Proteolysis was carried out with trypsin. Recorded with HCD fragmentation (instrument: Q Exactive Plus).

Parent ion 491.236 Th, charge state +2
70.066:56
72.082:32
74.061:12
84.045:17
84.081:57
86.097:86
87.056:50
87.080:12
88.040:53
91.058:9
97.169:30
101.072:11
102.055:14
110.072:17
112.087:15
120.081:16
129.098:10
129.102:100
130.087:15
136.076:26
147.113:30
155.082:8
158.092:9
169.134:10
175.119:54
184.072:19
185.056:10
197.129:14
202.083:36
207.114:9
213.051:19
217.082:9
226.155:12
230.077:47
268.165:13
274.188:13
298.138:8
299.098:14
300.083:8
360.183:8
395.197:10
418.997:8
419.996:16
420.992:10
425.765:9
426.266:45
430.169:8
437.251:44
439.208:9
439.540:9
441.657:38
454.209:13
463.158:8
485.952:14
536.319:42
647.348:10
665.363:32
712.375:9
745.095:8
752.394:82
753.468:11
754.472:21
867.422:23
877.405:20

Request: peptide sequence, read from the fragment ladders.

Since the precursor at m/z 491.236 has charge 2+, its neutral mass is 980.457 Da.

y series, reading in from the C-terminus, initial value water plus a proton (19.018):
y1 175.119: +156.101 = R
y2 274.188: +99.069 = V
y3 437.251: +163.063 = Y
y4 536.319: +99.068 = V
y5 665.363: +129.044 = E
y6 752.394: +87.031 = S
y7 867.422: +115.028 = D
MH+ - last y ion: 114.04 = N

The peptide that matches is NDSEVYVR, with a calculated mass of 980.456 Da.

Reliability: 0.99
Marked peaks: [(72.082, "imm. V"), (84.045, "imm. E-H2O"), (87.056, "a1"), (88.040, "imm. D"), (102.055, "imm. E"), (112.087, "imm. R-NH3"), (136.076, "imm. Y"), (158.092, "y1-NH3"), (175.119, "y1"), (202.083, "a2"), (213.051, "b2-NH3"), (230.077, "b2"), (274.188, "y2"), (299.098, "b3-H2O"), (300.083, "b3-NH3"), (437.251, "y3"), (536.319, "y4"), (647.348, "y5-H2O"), (665.363, "y5"), (752.394, "y6"), (867.422, "y7")]